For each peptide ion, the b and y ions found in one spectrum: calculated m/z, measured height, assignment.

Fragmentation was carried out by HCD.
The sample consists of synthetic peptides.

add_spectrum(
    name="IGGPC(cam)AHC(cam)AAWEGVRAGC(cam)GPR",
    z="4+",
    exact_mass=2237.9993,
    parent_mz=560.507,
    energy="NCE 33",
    ions=[(171.113, 10, "b2"), (175.119, 7, "y1"), (228.134, 3, "b3"), (272.172, 2, "y2"), (329.193, 3, "y3"), (387.195, 1, "y7++"), (465.240, 16, "y9++"), (529.762, 7, "y10++"), (561.925, 5, "y15+++"), (565.261, 2, "b16+++"), (585.604, 1, "y16+++"), (617.282, 4, "y6"), (622.801, 8, "y11++"), (638.947, 6, "y17+++"), (658.320, 11, "y12++"), (671.298, 31, "y18+++"), (690.305, 27, "y19+++"), (693.838, 17, "y13++"), (709.312, 100, "y20+++"), (773.854, 39, "y14++"), (842.383, 37, "y15++"), (877.902, 24, "y16++"), (957.917, 9, "y17++")]
)

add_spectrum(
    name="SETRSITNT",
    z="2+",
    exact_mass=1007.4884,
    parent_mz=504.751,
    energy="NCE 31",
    ions=[(120.066, 36, "y1"), (217.082, 100, "b2"), (234.108, 20, "y2"), (281.135, 2, "b5++"), (318.130, 24, "b3"), (335.156, 5, "y3"), (337.677, 2, "b6++"), (388.201, 8, "b7++"), (445.222, 2, "b8++"), (474.231, 18, "b4"), (561.263, 30, "b5"), (674.347, 85, "b6"), (691.373, 8, "y6"), (775.394, 93, "b7"), (792.421, 36, "y7"), (889.437, 44, "b8"), (921.464, 1, "y8")]
)

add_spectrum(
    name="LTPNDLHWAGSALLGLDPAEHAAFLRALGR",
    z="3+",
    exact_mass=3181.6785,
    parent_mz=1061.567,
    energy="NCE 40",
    ions=[(175.119, 10, "y1"), (215.139, 3, "b2"), (232.140, 2, "y2"), (345.224, 1, "y3"), (416.262, 5, "y4"), (452.280, 2, "y8++"), (541.262, 3, "b5"), (556.328, 12, "y10++"), (620.849, 1, "y11++"), (654.346, 1, "b6"), (656.368, 1, "y12++"), (704.894, 100, "y13++"), (791.405, 3, "b7"), (847.460, 2, "y16++"), (903.552, 2, "y8"), (904.002, 1, "y17++"), (974.589, 2, "y9"), (977.484, 1, "b8"), (1048.521, 1, "b9"), (1068.090, 4, "y21++"), (1103.608, 6, "y22++"), (1111.648, 2, "y10"), (1196.648, 6, "y23++"), (1321.719, 1, "y25++"), (1376.696, 2, "b13"), (1408.781, 8, "y13")]
)

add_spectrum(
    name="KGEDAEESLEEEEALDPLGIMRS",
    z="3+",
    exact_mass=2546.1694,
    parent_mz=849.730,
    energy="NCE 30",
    ions=[(262.151, 6, "y2"), (315.166, 2, "b3"), (387.221, 21, "y7++"), (393.191, 16, "y3"), (430.193, 2, "b4"), (444.734, 2, "y8++"), (501.230, 3, "b5"), (506.276, 7, "y4"), (544.741, 7, "b10++"), (563.297, 23, "y5"), (609.262, 10, "b11++"), (630.273, 8, "b6"), (673.783, 13, "b12++"), (676.381, 5, "y6"), (738.305, 11, "b13++"), (759.316, 9, "b7"), (773.434, 100, "y7"), (773.823, 4, "b14++"), (846.348, 9, "b8"), (888.461, 41, "y8"), (959.432, 16, "b9"), (1001.545, 17, "y9"), (1072.582, 11, "y10"), (1088.474, 21, "b10"), (1201.625, 4, "y11"), (1217.517, 11, "b11"), (1346.559, 3, "b12")]
)

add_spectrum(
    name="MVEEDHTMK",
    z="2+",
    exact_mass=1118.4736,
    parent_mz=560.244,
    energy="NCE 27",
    ions=[(147.113, 4, "y1"), (231.116, 35, "b2"), (278.153, 3, "y2"), (360.159, 6, "b3"), (379.201, 5, "y3"), (421.671, 1, "b7++"), (445.190, 11, "y7++"), (489.201, 1, "b4"), (494.724, 21, "y8++"), (516.260, 8, "y4"), (604.228, 2, "b5"), (631.287, 8, "y5"), (741.287, 2, "b6"), (760.329, 18, "y6"), (842.335, 3, "b7"), (889.372, 100, "y7"), (973.375, 3, "b8"), (988.440, 22, "y8")]
)

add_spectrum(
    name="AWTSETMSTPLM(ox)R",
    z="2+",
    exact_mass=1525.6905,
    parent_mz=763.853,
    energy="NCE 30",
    ions=[(175.119, 13, "y1"), (258.124, 100, "b2"), (359.171, 20, "b3"), (532.291, 66, "y4"), (575.246, 4, "b5"), (633.339, 30, "y5"), (720.371, 78, "y6"), (851.411, 57, "y7"), (952.459, 80, "y8"), (1081.502, 27, "y9"), (1168.534, 57, "y10"), (1269.581, 54, "y11")]
)

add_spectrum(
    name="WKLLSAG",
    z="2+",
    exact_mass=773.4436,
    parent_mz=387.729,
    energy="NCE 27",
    ions=[(147.076, 100, "y2"), (234.108, 27, "y3"), (314.694, 2, "b5++"), (315.182, 20, "b2"), (347.193, 11, "y4"), (428.266, 19, "b3"), (460.277, 1, "y5"), (541.350, 14, "b4"), (588.372, 77, "y6"), (628.382, 27, "b5"), (699.419, 2, "b6")]
)